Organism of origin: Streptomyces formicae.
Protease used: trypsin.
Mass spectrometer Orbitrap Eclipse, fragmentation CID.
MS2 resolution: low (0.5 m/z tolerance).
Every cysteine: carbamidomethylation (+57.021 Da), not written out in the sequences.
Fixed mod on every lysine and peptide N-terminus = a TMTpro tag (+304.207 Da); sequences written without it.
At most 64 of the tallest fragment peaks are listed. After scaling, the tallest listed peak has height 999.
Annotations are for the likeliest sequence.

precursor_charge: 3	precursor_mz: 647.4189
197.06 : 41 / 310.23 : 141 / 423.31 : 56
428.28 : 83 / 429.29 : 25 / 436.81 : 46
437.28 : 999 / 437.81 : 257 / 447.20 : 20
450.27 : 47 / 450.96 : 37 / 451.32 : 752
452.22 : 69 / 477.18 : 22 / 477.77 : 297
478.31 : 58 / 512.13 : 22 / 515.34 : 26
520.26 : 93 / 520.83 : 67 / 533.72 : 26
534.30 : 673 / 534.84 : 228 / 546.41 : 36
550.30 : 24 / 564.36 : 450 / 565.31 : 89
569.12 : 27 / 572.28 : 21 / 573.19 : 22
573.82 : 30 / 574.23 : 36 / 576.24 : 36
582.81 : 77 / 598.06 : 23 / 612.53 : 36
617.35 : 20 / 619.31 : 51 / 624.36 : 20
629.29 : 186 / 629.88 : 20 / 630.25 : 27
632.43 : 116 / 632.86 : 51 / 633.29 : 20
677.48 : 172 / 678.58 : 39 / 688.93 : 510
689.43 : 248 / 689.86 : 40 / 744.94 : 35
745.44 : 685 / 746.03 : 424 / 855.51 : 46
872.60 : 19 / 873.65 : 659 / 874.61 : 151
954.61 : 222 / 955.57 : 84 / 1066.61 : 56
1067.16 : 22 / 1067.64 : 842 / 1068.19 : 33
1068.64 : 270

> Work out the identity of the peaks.
y1 +K 451.32 | y2 +L 564.36 | y3 +L 677.48 | y5 +PV 873.65 | y5²⁺ 437.28 | b2 +PL 515.34 | b3 +G 572.28 | b7 954.61 | b7²⁺ 477.77 | b8 +I 1067.64 | b8²⁺ 534.30 | b9²⁺ +P 582.81 | b10²⁺ +V 632.43 | b11²⁺ +L 688.93 | b12²⁺ +L 745.44 | y2-H2O 546.41 | b9-H2O²⁺ 573.82 | y1 isotope 452.22 | y2 isotope 565.31 | y3 isotope 678.58 | y5 isotope 874.61 | b7 isotope 955.57

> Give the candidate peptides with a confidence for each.
PLGPLDGIPVLLK (99%)

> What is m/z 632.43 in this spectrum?
The m/z 632.43 peak is b10²⁺, meaning the first 10 residues (PLGPLDGIPV), charge 2+.

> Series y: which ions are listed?
y1, y2, y3 and y5.

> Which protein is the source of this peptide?
N-carbamoylputrescine amidase (KY5_6137c, A0A291QI86), residues 52 to 64.